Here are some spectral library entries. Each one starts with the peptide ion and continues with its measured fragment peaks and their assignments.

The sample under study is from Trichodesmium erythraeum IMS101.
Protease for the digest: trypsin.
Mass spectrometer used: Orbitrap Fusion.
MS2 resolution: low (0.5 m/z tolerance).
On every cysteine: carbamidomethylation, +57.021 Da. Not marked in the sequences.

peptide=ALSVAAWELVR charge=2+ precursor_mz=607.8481
<peaks>
m/z 136.13 intensité 7
m/z 157.11 intensité 36 = a2
m/z 158.12 intensité 6
m/z 159.08 intensité 19 = Imm-W
m/z 169.12 intensité 5
m/z 175.15 intensité 14 = y1
m/z 185.11 intensité 21 = b2
m/z 187.12 intensité 8
m/z 254.13 intensité 21 = b3-18
m/z 255.12 intensité 7
m/z 258.14 intensité 12
m/z 272.12 intensité 14 = b3
m/z 311.17 intensité 7
m/z 325.25 intensité 9
m/z 329.14 intensité 6
m/z 353.04 intensité 5 = b4-18
m/z 371.16 intensité 5 = b4
m/z 387.22 intensité 15 = y3
m/z 388.26 intensité 5 = y3 13C
m/z 458.25 intensité 7
m/z 500.32 intensité 5
m/z 516.30 intensité 18 = y4
m/z 531.28 intensité 6
m/z 571.12 intensité 7
m/z 702.36 intensité 42 = y5
m/z 702.76 intensité 5
m/z 703.37 intensité 14
m/z 704.32 intensité 5
m/z 773.37 intensité 51 = y6
m/z 774.38 intensité 27 = y6 13C
m/z 775.36 intensité 7
m/z 844.40 intensité 100 = y7
m/z 845.47 intensité 48 = y7 13C
m/z 846.43 intensité 7
m/z 943.52 intensité 18 = y8
m/z 944.56 intensité 9 = y8 13C
m/z 1012.50 intensité 5
m/z 1030.51 intensité 67 = y9
m/z 1031.55 intensité 33 = y9 13C
m/z 1032.56 intensité 9
</peaks>
ID confidence: near certain

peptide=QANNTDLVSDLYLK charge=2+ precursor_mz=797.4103
<peaks>
m/z 136.17 intensité 39 = Imm-Y
m/z 147.05 intensité 37 = y1
m/z 175.11 intensité 39
m/z 200.11 intensité 41 = b2
m/z 268.11 intensité 30
m/z 287.13 intensité 31
m/z 341.14 intensité 42
m/z 402.17 intensité 31
m/z 420.09 intensité 46
m/z 423.22 intensité 43 = y3
m/z 441.13 intensité 35
m/z 516.27 intensité 31
m/z 523.20 intensité 36
m/z 532.26 intensité 32
m/z 539.69 intensité 46
m/z 584.10 intensité 36 = y10^2
m/z 585.26 intensité 37
m/z 605.27 intensité 48
m/z 627.22 intensité 35 = b6-17
m/z 634.43 intensité 35
m/z 686.30 intensité 30
m/z 687.23 intensité 40
m/z 707.42 intensité 100
m/z 713.50 intensité 75
m/z 715.24 intensité 71
m/z 728.13 intensité 91
m/z 735.35 intensité 34
m/z 738.42 intensité 56 = y6
m/z 739.26 intensité 43
m/z 772.32 intensité 37
m/z 809.02 intensité 40
m/z 827.24 intensité 78
m/z 837.48 intensité 67 = y7
m/z 839.32 intensité 31
m/z 854.27 intensité 41
m/z 878.97 intensité 33
m/z 960.42 intensité 33
m/z 1005.32 intensité 33
m/z 1027.36 intensité 36
m/z 1065.63 intensité 56 = y9
</peaks>
ID confidence: near certain